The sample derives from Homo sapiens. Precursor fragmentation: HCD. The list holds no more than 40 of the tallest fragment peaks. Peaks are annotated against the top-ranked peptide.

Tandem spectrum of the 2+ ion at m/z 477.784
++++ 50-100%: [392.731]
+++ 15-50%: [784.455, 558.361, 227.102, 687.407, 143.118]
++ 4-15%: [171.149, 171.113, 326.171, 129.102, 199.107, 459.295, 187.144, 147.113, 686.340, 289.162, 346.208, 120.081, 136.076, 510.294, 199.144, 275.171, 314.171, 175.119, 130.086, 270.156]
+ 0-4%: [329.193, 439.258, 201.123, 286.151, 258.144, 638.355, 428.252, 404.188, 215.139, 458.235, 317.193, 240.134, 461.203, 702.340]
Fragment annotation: 129.102 (y1-H2O), 130.086 (y1-NH3), 143.118 (a2), 147.113 (y1), 171.113 (b2), 199.107 (internal PE-CO), 227.102 (internal PE), 258.144 (y2-NH3), 275.171 (y2), 326.171 (internal PEV), 346.208 (y3), 392.731 (y7²⁺), 428.252 (y8²⁺), 439.258 (internal PEVL), 459.295 (y4), 510.294 (internal PEVLA), 558.361 (y5), 638.355 (internal PEVLAQ), 687.407 (y6), 784.455 (y7)
Sequence: VAPEVLAQK
ID confidence: very high, 99%
Runners-up: nothing close
Modified residues: none
Chemical formula: C43H75N11O13
Calculated monoisotopic mass: 953.5546 Da
Bond coverage: 8 of 8
Stretches of unproven order: none